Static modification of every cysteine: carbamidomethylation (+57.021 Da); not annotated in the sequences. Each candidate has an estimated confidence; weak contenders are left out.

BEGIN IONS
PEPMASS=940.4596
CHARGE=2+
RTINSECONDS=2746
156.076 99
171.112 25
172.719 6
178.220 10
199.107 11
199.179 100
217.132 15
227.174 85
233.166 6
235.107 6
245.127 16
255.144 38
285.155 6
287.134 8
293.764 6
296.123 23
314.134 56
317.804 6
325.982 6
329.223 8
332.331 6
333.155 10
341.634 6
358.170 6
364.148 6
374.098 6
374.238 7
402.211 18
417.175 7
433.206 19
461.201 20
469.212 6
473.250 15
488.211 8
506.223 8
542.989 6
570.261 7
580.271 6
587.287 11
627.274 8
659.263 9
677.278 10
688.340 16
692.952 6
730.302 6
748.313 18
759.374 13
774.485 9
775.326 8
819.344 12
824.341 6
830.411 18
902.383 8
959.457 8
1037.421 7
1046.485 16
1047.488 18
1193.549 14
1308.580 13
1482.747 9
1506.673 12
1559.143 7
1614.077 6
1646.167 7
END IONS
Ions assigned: 156.076 y1 | 255.144 y2 | 402.211 y3 | 473.250 y4 | 587.287 y5 | 688.340 y6 | 759.374 y7 | 830.411 y8 | 959.457 y9 | 1046.485 y10 | 1193.549 y11 | 1308.580 y12 | 1506.673 y14 | 227.174 b2 | 374.238 b3 | 570.261 y5-NH3 | 199.179 a2 | 171.112 int. PT-CO | 199.107 int. PT | 217.132 int. FP-CO | 235.107 int. FS | 245.127 int. FP | 287.134 int. ATN | 296.123 int. PTD-H2O | 314.134 int. PTD | 333.155 int. NAF | 358.170 int. AATN | 364.148 int. TDF | 461.201 int. FPTD | 677.278 int. PTDFSE | 1047.488 y10 13C
Top hit: ILFPTDFSEAATNAFVH, probability 99%
Explained intensity: 74%
Backbone bonds with an ion: 14 of 16
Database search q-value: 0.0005
Source protein: UspA domain protein (Fjoh_2708, A5FGE1)
Organism: Flavobacterium johnsoniae
Observed mass: 1878.905 Da
Residues the ladder does not order: P4-T5

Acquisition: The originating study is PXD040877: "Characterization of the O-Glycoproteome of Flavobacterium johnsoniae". The sample analysed here came from Flavobacterium johnsoniae UW101. Sample conditions: strain: UW101; material: soluble fraction; extract: SDS-PAGE gel bands, trypsin digest. The digest was prepared with trypsin. MS used: Orbitrap Fusion Lumos.